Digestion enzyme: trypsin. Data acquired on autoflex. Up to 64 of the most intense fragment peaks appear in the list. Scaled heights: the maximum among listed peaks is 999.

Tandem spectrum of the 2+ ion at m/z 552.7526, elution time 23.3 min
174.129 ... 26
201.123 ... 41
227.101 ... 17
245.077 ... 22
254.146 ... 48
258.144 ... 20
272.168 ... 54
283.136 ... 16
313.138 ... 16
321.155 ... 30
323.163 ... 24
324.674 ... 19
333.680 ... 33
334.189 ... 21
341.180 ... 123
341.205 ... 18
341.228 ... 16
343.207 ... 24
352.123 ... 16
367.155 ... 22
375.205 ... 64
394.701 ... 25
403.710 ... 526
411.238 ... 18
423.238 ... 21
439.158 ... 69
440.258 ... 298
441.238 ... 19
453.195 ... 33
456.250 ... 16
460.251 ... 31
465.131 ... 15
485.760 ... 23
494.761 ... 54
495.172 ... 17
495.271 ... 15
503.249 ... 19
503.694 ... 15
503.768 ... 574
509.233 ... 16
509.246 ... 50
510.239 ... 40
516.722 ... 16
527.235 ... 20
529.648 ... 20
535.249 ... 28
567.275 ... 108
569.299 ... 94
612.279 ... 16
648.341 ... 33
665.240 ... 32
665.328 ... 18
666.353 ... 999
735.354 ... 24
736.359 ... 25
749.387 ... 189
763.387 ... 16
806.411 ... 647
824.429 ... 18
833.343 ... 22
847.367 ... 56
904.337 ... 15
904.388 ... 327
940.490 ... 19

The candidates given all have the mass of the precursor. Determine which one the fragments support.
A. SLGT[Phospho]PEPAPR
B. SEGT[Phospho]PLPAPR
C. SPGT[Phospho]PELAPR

Option A.

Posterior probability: 99%
Explained peaks:
272.168 y2
343.207 y3
440.258 y4
569.299 y5
666.353 y6
333.680 y6++
847.367 y7
904.388 y8
509.246 y9++
201.123 b2
258.144 b3
439.158 b4
665.240 b6
833.343 b8
423.238 y4-NH3
648.341 y6-H2O
324.674 y6-H2O++
749.387 y7-H3PO4
375.205 y7-H3PO4++
806.411 y8-H3PO4
403.710 y8-H3PO4++
460.251 y9-H3PO4++
341.180 b4-H3PO4
567.275 b6-H3PO4
735.354 b8-H3PO4
503.768 p-H3PO4++
227.101 internal-PE
352.123 internal-LGT[Phospho]